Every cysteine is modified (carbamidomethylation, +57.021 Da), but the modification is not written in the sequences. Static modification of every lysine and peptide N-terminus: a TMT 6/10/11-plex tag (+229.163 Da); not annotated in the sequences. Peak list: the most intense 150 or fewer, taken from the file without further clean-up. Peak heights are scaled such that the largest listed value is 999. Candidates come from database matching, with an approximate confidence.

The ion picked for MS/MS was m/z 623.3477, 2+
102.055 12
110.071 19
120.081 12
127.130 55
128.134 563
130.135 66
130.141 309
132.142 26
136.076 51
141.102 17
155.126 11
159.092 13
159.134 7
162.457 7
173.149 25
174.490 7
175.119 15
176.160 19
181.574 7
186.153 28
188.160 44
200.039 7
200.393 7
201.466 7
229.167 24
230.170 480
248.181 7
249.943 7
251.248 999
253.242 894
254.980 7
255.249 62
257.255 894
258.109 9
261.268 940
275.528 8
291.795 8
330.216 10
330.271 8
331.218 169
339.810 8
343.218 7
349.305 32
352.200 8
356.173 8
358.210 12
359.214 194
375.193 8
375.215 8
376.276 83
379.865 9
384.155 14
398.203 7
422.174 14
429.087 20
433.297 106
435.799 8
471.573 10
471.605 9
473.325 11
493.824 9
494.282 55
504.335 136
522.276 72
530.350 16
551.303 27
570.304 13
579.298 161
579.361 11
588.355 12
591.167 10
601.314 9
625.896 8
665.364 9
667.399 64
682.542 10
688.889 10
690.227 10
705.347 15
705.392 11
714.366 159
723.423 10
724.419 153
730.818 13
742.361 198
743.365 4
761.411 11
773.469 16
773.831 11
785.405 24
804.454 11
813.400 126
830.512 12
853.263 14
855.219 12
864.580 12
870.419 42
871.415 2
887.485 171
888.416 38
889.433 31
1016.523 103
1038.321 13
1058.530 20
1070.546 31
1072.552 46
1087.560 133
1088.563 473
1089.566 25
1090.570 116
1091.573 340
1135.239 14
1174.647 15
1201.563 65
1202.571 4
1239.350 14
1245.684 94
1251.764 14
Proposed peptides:
- EYGYAGK (confident, 99%)
Mods: only the fixed ones
Elemental formula: C52[13C]8H90N10[15N]2O16
Precursor mass error: +0.1 ppm
Explained intensity: 37%
Cleavages seen: 6 of 6
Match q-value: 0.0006
Stretches of unproven order: none
Peaks accounted for: 102.055 imm(E), 127.130 tag reporter, 128.134 tag reporter, 130.135 tag reporter, 130.141 tag reporter, 136.076 imm(Y), 230.170 whole tag, 331.218 a_1, 359.214 b_1, 376.276 y_1, 384.155 int(YGY), 433.297 y_2, 494.282 a_2, 504.335 y_3, 522.276 b_2, 551.303 a_3, 579.298 b_3, 667.399 y_4, 714.366 a_4, 724.419 y_5, 742.361 b_4, 743.365 b_4 isotope, 785.405 a_5, 813.400 b_5, 870.419 b_6, 871.415 b_6 isotope, 887.485 y_6, 1245.684 precursor

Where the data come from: The sample material stems from Mytilus galloprovincialis. Conditions of this sample: run type: fraction series; material: gills; mixed conditions: control, solvent control (acetone) and TDCPP 10 µg/L at 7 and 28 days; extract: high pH reversed-phase peptide fraction; fraction: fraction 3. enzyme=trypsin. Data acquired on LTQ Orbitrap Elite.